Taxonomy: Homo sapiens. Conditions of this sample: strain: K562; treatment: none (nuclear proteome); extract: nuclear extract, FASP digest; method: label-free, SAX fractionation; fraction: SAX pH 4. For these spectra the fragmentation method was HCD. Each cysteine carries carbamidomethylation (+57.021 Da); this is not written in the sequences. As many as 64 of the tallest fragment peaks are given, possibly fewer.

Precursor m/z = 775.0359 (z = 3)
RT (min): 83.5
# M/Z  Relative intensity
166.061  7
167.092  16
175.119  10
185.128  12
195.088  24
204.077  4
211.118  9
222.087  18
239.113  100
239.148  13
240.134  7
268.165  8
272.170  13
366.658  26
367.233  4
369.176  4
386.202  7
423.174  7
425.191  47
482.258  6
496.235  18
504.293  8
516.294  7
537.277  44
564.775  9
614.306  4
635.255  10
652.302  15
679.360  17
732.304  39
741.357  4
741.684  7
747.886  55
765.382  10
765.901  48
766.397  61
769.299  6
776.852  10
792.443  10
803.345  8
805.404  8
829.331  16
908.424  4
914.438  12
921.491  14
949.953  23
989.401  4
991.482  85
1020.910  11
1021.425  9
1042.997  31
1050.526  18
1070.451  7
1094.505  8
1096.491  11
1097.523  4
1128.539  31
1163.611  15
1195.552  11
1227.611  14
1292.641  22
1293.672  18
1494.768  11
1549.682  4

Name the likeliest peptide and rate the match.
THWASMDPAVVHPELN[Deamidated]GAAYR
Probability correct: 0.99

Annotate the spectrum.
175.119 → y1
211.118 → a2
239.113 → b2
268.165 → internal-PAV
367.233 → internal-PAVV
425.191 → b3
496.235 → b4
504.293 → internal-PAVVH
537.277 → y5
564.775 → y10^2
614.306 → y11^2
652.302 → y6
741.357 → y20^3
747.886 → y14^2
765.382 → y7
805.404 → y15^2
829.331 → b7
914.438 → y17^2
949.953 → y18^2
991.482 → y9
1042.997 → y19^2
1096.491 → b10
1128.539 → y10
1195.552 → b11
1227.611 → y11
1494.768 → y14